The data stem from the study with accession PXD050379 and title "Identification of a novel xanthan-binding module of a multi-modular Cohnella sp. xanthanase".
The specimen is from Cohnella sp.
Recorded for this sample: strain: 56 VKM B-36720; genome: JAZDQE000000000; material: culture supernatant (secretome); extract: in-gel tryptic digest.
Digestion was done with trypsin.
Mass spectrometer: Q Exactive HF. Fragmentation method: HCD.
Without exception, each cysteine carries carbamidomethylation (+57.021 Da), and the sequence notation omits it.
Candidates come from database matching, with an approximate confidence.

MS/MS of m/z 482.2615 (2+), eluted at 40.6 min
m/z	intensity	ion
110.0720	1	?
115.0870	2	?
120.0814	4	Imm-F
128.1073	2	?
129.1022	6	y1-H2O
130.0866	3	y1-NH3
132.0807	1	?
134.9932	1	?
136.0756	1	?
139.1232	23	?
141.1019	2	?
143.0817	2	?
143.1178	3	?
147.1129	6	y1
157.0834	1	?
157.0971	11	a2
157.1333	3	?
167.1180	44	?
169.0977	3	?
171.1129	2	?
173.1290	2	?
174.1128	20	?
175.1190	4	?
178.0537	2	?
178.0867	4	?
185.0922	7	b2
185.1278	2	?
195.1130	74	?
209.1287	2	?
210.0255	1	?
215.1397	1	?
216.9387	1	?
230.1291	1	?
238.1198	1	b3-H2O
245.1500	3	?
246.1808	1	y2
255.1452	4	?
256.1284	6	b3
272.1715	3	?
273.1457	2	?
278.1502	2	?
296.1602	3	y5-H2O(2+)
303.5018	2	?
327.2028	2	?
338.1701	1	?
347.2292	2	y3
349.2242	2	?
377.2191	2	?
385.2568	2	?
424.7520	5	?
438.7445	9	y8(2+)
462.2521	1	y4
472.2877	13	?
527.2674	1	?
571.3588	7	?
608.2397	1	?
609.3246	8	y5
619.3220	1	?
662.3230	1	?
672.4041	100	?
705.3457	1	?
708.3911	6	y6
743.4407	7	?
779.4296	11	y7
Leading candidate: SPAVFDTVK (0.99)
Monoisotopic mass: 962.5073 Da
Mass error: +1.2 ppm
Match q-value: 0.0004
From protein: Glutamate--tRNA ligase (gltX, A0ABT6T945)
Residues: 319-327
Residues whose order the peaks leave open: none